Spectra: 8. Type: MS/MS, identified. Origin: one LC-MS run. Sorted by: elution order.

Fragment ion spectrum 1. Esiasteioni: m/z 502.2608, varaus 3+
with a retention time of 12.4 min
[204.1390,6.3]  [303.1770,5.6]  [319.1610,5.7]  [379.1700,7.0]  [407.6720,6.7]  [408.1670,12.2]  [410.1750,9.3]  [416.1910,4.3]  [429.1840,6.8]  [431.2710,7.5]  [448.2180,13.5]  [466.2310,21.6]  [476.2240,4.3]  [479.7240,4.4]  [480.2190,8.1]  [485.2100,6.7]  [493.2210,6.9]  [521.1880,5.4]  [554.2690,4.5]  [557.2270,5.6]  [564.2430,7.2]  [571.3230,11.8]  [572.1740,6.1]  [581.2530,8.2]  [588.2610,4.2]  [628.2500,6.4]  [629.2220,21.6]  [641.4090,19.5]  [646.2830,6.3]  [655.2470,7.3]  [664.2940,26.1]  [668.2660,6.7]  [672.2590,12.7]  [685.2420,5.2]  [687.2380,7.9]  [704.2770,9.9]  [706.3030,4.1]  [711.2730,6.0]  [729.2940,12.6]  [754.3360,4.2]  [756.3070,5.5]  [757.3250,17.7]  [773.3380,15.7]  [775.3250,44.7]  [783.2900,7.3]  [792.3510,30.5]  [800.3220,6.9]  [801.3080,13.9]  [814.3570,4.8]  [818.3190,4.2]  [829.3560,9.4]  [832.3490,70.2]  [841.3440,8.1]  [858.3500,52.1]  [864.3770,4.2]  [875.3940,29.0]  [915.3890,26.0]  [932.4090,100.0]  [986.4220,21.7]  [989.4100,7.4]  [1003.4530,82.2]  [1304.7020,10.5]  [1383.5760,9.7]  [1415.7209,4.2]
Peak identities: y3 at 303.1770, y4 at 431.2710, y10++ at 571.3230, y6 at 641.4090, b7 at 864.3770, y11 at 1304.7020, y12-H2O at 1415.7209
Leading candidate: AEYKDEQPLKGAR [0.90]
Intensity explained: 7%; Bonds covered: 5 of 12; Species: Flavobacterium johnsoniae; Measured neutral mass: 1503.761 Da

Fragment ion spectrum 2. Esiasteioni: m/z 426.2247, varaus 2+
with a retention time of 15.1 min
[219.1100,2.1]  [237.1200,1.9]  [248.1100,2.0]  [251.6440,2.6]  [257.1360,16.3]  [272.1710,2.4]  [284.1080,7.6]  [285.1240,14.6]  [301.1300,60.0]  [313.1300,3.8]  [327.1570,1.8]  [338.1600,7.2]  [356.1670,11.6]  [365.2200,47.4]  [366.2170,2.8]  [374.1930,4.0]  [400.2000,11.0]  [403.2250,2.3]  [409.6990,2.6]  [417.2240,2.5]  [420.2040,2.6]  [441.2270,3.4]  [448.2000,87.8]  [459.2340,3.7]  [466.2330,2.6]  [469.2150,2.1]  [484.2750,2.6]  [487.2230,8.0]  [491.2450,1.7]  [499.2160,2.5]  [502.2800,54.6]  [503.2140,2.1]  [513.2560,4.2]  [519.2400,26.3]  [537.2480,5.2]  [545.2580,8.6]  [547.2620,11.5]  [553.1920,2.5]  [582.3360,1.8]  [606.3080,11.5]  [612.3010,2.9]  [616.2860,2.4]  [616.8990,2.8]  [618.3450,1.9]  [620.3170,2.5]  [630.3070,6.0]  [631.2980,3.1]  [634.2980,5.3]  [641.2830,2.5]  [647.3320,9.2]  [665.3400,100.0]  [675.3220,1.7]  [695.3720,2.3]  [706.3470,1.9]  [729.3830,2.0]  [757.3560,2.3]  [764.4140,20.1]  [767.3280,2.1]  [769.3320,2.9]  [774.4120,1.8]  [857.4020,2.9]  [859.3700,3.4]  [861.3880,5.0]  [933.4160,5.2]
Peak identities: y4++ at 251.6440, y3 at 365.2200, y6-NH3++ at 374.1930, VYH internal at 400.2000, parent-H2O++ at 417.2240, YHF internal at 448.2000, b4-H2O at 469.2150, y4 at 502.2800, YHFA internal at 519.2400, a5 at 606.3080, b5-H2O at 616.2860, b5 at 634.2980, y5 at 665.3400, y6 at 764.4140
Leading candidate: SVYHFAK [0.99]
Intensity explained: 59%; Bonds covered: 5 of 6; Measured neutral mass: 850.435 Da

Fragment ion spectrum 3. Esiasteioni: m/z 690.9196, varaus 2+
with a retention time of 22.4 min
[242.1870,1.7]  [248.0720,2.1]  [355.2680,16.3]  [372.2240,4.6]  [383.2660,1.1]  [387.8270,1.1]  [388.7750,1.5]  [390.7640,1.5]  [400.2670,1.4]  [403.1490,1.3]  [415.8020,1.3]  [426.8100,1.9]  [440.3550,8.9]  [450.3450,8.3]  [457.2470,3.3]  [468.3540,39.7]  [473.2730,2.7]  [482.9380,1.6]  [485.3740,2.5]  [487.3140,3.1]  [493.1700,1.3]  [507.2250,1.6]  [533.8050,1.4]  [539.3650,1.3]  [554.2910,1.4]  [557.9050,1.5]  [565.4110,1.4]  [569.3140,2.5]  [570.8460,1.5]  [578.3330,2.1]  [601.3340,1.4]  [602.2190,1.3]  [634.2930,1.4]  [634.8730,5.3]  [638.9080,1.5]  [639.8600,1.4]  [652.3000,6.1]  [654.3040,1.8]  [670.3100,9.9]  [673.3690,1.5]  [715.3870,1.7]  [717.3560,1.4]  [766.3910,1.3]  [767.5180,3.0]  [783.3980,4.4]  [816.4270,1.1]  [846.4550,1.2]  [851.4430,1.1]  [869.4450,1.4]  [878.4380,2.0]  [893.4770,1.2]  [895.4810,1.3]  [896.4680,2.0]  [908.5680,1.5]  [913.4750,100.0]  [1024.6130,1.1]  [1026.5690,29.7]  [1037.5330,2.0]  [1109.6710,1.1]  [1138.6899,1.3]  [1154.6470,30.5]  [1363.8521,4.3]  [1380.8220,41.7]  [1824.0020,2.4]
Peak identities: LK internal at 242.1870, b3 at 355.2680, y3 at 372.2240, b4-H2O at 450.3450, y8++ at 457.2470, b4 at 468.3540, y4 at 473.2730, b5 at 565.4110, y10-NH3++ at 569.3140, y5 at 601.3340, y6 at 715.3870, y7 at 816.4270, y8-H2O at 895.4810, y8-NH3 at 896.4680, b8 at 908.5680, y8 at 913.4750, y9 at 1026.5690, y10 at 1154.6470, parent at 1380.8220
Leading candidate: ILKIPTNQTQPK [0.99]
Intensity explained: 74%; Bonds covered: 8 of 11; Species: Flavobacterium johnsoniae; Measured neutral mass: 1379.825 Da

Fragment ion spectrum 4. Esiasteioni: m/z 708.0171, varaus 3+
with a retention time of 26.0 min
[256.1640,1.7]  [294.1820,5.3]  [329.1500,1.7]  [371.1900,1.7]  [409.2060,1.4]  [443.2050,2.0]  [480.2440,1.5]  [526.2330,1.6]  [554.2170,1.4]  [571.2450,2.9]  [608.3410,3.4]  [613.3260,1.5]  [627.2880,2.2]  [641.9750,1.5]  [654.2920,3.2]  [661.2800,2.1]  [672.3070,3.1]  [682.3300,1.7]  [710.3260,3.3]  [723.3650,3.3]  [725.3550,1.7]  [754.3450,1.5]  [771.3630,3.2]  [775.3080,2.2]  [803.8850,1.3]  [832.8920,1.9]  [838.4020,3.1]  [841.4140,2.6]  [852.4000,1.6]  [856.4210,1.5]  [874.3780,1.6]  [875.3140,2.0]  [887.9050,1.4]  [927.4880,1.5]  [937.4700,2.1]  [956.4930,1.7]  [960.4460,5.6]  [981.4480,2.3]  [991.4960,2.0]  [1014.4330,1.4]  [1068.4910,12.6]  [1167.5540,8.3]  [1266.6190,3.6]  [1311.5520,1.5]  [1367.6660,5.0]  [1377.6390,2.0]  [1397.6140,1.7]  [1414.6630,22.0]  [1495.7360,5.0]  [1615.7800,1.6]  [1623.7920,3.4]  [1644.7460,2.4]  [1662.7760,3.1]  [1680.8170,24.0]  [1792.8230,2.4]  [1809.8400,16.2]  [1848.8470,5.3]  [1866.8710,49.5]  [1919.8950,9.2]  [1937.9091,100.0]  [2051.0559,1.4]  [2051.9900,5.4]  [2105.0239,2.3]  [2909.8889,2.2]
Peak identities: b3 at 256.1640, y2 at 294.1820, LAGE internal at 371.1900, y3 at 409.2060, y4 at 480.2440, y9-NH3++ at 526.2330, y5 at 608.3410, y6 at 723.3650, y14-NH3++ at 803.8850, b9-H2O at 838.4020, y7 at 852.4000, b9 at 856.4210, b10-H2O at 937.4700, y18-H2O++ at 960.4460, y8 at 981.4480, y9 at 1068.4910, y10 at 1167.5540, y11 at 1266.6190, y12 at 1367.6660, y13 at 1495.7360, y14 at 1623.7920, y15-H2O at 1662.7760, y15 at 1680.8170, y16-NH3 at 1792.8230, y16 at 1809.8400, y17-H2O at 1848.8470, y17 at 1866.8710, y18-H2O at 1919.8950, y18 at 1937.9091
Leading candidate: ALAGEGQQTVVSEEDKADFK [0.99]
Intensity explained: 75%; Bonds covered: 17 of 19; Species: Flavobacterium johnsoniae; Measured neutral mass: 2121.029 Da

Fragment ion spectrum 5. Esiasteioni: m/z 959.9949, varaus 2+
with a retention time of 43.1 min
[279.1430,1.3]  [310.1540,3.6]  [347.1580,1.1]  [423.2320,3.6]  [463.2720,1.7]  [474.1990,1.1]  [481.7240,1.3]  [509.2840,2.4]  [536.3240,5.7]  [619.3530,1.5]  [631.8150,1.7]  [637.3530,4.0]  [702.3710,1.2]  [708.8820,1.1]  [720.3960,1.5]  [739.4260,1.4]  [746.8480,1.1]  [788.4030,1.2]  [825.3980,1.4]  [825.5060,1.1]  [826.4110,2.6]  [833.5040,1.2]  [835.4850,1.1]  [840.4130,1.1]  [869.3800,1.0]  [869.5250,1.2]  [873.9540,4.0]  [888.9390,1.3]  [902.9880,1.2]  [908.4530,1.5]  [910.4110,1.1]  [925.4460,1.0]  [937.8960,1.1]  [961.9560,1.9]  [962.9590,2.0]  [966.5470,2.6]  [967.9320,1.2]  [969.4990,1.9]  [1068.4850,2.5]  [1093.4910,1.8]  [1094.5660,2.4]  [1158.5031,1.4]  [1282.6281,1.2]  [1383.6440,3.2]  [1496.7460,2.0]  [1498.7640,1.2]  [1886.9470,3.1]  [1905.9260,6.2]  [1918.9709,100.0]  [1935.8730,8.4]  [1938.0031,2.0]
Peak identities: b3 at 310.1540, b4 at 423.2320, b5 at 536.3240, b6-H2O at 619.3530, b7-H2O at 720.3960, y6 at 825.3980, b8-H2O at 833.5040, y14++ at 873.9540, y8 at 1068.4850, b10 at 1094.5660, y10 at 1282.6281, y11 at 1383.6440, y12 at 1496.7460, parent at 1918.9709
Leading candidate: TAHIITTLDQPGWFYR [0.90]
Intensity explained: 66%; Bonds covered: 7 of 15; Species: Flavobacterium johnsoniae; Measured neutral mass: 1917.975 Da

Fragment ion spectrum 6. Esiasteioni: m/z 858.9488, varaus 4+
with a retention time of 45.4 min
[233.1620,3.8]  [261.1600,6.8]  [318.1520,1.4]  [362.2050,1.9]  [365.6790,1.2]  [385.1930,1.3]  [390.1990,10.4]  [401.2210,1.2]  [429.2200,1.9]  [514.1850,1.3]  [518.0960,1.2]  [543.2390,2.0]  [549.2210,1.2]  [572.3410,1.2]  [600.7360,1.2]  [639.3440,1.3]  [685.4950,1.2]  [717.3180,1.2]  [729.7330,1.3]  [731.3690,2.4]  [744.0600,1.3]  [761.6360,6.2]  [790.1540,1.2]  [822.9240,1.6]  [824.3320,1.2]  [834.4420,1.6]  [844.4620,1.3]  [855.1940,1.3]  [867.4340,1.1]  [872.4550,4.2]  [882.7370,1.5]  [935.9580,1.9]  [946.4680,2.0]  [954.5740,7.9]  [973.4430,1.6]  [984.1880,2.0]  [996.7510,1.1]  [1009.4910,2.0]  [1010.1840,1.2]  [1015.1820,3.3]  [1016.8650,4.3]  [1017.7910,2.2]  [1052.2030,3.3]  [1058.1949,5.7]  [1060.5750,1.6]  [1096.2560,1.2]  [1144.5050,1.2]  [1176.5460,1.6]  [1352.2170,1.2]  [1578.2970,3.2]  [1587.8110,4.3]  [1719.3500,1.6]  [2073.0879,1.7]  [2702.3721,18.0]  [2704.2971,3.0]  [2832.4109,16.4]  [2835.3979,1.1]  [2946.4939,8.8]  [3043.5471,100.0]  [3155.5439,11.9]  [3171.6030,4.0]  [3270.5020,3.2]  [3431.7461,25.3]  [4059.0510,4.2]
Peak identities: a2 at 233.1620, b2 at 261.1600, a3 at 362.2050, b3 at 390.1990, PIMS internal at 429.2200, b6 at 731.3690, y23+++ at 834.4420, y24+++ at 872.4550, y9 at 954.5740, b17++ at 973.4430, y28+++ at 1015.1820, y29+++ at 1058.1949, y29-NH3++ at 1578.2970, y25 at 2702.3721, y27 at 2946.4939, y28 at 3043.5471, y29-NH3 at 3155.5439
Leading candidate: FLEPIMSNSETIHQFGNNAYGKPATGLNILR [0.90]
Intensity explained: 60%; Bonds covered: 8 of 30; Measured neutral mass: 3431.766 Da

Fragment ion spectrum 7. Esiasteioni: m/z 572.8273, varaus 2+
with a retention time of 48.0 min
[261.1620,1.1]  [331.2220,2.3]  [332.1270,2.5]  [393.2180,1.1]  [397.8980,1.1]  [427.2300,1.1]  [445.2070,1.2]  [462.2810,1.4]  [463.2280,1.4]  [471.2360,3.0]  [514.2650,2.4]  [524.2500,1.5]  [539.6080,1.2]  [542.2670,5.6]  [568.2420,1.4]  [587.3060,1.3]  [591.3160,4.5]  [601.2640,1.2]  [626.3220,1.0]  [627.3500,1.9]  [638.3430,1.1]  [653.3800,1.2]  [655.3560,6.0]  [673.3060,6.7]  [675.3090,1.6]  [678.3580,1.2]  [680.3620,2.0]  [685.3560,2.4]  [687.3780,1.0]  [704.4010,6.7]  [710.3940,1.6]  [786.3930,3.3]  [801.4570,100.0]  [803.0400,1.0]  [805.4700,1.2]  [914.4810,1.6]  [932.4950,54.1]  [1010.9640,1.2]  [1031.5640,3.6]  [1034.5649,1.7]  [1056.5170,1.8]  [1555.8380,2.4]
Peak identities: EMA internal at 332.1270, y4 at 462.2810, PLEMA internal at 542.2670, y5 at 591.3160, y6-NH3 at 687.3780, y6 at 704.4010, y7 at 801.4570, y8-H2O at 914.4810, y8 at 932.4950, y9 at 1031.5640
Leading candidate: LVMPLEMAIK [0.99]
Intensity explained: 75%; Bonds covered: 6 of 9; Species: Flavobacterium johnsoniae; Measured neutral mass: 1143.640 Da

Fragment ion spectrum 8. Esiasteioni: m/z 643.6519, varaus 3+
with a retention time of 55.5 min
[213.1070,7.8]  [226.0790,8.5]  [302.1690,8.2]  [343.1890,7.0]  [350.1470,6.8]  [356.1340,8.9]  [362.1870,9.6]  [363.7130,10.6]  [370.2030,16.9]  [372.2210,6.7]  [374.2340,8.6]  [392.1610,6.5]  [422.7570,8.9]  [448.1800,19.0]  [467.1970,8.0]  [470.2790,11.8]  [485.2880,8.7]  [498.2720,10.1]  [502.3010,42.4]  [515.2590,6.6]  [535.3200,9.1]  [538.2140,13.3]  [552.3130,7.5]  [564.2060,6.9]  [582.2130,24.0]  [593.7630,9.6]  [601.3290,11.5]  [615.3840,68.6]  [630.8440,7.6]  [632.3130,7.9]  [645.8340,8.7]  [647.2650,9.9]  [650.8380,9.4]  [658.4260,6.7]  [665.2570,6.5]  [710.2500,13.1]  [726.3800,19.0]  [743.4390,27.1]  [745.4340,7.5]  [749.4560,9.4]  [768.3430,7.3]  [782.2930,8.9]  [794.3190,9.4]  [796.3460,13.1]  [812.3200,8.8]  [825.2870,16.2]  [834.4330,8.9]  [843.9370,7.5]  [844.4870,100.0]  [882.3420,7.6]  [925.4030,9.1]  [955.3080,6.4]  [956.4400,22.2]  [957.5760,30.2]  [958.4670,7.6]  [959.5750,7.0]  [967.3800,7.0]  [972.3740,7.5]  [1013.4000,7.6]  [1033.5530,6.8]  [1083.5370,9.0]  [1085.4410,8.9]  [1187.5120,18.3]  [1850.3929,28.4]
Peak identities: b2-H2O at 226.0790, y6-NH3++ at 363.7130, y6++ at 372.2210, y3 at 374.2340, b4 at 448.1800, y8-H2O++ at 470.2790, y4 at 502.3010, y10-H2O++ at 601.3290, y5 at 615.3840, y6 at 743.4390, y14-H2O++ at 834.4330, y7 at 844.4870, y8 at 957.5760, b8 at 972.3740, b9 at 1085.4410
Leading candidate: NEFGFDDFLTQIQQVK [0.90]
Intensity explained: 43%; Bonds covered: 7 of 15; Species: Flavobacterium johnsoniae; Measured neutral mass: 1927.934 Da

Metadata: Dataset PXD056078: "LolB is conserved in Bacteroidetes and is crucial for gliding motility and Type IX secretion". Sampled organism(s): Flavobacterium johnsoniae. The digestion used trypsin. MS/MS acquired on timsTOF Pro.